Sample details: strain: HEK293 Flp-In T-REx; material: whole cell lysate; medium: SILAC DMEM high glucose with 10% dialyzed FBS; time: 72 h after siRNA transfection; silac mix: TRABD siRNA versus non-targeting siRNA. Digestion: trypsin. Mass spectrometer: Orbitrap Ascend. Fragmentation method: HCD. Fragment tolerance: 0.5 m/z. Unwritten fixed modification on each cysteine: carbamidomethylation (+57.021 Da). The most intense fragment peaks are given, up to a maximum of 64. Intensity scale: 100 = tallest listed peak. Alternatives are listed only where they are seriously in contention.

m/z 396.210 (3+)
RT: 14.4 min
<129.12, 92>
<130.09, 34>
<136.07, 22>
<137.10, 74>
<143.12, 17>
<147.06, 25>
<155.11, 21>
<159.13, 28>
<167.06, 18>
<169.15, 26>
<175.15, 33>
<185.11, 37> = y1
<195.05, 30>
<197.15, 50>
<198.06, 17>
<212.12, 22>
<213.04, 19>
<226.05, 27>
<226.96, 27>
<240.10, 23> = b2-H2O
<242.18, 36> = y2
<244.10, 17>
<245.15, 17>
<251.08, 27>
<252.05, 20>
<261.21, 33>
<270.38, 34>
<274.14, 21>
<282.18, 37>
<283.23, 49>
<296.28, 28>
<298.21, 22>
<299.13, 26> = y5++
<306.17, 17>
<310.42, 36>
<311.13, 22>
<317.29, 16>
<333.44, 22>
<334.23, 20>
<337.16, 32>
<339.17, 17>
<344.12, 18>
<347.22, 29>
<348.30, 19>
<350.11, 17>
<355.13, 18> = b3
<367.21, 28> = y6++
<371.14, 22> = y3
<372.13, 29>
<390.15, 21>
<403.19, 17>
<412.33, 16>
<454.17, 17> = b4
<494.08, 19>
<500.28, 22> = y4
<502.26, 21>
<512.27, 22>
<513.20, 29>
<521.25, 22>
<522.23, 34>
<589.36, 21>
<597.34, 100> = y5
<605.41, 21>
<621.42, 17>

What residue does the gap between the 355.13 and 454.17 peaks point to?
The gap comes to 99.04. The residue that fits is valine (V), residue mass 99.07.

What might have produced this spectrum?
QEPVK[Label:13C(6)15N(2)]PEEGR[Label:13C(6)15N(4)]
Assignment confidence: 99%

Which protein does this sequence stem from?
Transforming protein RhoA (RHOA, P61586), residues 136 to 145.

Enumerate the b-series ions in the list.
b3 and b4.

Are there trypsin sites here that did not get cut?
The peptide contains none.